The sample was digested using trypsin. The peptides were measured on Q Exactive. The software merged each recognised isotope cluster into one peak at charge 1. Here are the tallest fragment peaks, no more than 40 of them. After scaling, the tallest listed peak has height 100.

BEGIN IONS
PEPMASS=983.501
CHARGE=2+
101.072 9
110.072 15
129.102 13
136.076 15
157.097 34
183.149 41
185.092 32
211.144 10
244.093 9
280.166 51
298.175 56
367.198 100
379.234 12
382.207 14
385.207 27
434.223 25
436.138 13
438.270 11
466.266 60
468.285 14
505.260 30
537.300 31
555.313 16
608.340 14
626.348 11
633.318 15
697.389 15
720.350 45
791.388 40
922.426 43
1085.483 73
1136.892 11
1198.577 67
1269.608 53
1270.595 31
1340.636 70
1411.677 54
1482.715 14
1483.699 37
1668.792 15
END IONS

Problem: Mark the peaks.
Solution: y4 = 434.223, y5 = 505.260, y6 = 633.318, y7 = 720.350, y8 = 791.388, y9 = 922.426, y10 = 1085.483, y11 = 1198.577, y12 = 1269.608, y13 = 1340.636, y14 = 1411.677, y15 = 1482.715, b2 = 185.092, b3 = 298.175, b4 = 385.207, b6 = 555.313, b7 = 626.348, b8 = 697.389, y1-H2O = 129.102, b3-H2O = 280.166, b4-H2O = 367.198, b5-H2O = 466.266, b6-H2O = 537.300, b7-H2O = 608.340, a2 = 157.097, internal-PI-CO = 183.149, internal-PI = 211.144, imm Q = 101.072, imm Y = 136.076

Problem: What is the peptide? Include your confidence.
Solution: {"SPISVAAAAIYMASQASAEK": "very high"}

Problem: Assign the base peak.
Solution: At m/z 367.198 the ion is b4-H2O, which denotes the first 4 residues (SPIS), charge 1+ after loss of water.

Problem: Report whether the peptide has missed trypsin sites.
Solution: No, none.

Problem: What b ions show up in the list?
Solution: b2, b3, b4, b6, b7 and b8.

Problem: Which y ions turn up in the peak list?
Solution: y4, y5, y6, y7, y8, y9, y10, y11, y12, y13, y14 and y15.